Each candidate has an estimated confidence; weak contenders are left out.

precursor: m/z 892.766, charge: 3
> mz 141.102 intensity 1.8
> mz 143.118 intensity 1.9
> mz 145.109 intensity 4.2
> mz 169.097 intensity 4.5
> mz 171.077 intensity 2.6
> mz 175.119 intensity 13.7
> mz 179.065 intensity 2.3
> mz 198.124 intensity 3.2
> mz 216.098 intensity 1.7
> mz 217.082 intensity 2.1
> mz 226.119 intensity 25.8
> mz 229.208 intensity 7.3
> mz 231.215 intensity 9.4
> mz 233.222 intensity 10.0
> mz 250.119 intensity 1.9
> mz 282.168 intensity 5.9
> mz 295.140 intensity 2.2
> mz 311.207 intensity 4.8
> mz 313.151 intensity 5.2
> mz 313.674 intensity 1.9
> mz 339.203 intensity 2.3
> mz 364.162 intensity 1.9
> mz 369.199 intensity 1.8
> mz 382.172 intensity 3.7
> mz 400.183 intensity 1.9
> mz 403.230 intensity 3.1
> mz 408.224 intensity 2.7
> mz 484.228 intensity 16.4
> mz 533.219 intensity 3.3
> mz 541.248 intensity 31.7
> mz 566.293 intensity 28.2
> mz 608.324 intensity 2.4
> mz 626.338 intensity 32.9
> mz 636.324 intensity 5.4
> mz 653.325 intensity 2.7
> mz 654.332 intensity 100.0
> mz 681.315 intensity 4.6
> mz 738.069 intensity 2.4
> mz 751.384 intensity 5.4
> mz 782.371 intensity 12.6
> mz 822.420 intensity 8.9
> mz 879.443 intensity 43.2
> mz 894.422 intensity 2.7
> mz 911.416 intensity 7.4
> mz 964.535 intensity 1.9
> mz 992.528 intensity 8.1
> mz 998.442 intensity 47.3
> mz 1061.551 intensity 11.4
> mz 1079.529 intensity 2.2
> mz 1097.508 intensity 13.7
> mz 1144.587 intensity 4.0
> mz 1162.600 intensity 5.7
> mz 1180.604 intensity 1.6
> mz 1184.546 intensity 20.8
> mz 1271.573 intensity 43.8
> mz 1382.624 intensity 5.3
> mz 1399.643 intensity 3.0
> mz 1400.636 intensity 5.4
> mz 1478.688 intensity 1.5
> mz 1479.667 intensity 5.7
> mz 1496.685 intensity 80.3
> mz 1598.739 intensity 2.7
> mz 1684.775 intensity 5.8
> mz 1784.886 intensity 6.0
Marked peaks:
ion	m/z
y1	175.12
y3	403.23
y4	566.29
y5	681.32
y6	782.37
y7	911.42
y8	998.44
y9	1097.51
y10	1184.55
y11	1271.57
y12	1399.64
y13	1496.69
y15	1684.78
b1	282.17
b2	369.20
b3	484.23
b4	541.25
b5	654.33
b6	751.38
b7	822.42
b8	879.44
b9	992.53
b11	1180.60
y13-NH3	1479.67
b5-H2O	636.32
b10-H2O	1061.55
b11-H2O	1162.60
a5	626.34
a9	964.54
PA-CO internal	141.10
PA internal	169.10
PQ-CO internal	198.12
QS internal	216.10
SE internal	217.08
PQ internal	226.12
PQS-H2O internal	295.14
PQS internal	313.15
GLPA internal	339.20
PQSS internal	400.18
whole tag	145.11
ID: [iTRAQ4plex]-HSDGLPAGISTPQSSVSETDYLDR
P(correct): 50%
Other candidates: [iTRAQ4plex]-HSDGIPAGISTPQSSVSETDYLDR (confidence 50%)
I/L variants: identical fragment masses.
Measured neutral mass: 2675.276 Da

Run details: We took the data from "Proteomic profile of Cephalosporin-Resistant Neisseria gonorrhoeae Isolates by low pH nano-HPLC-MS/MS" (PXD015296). The material is from Neisseria gonorrhoeae. Digestion: trypsin. The measurements were made on Q Exactive.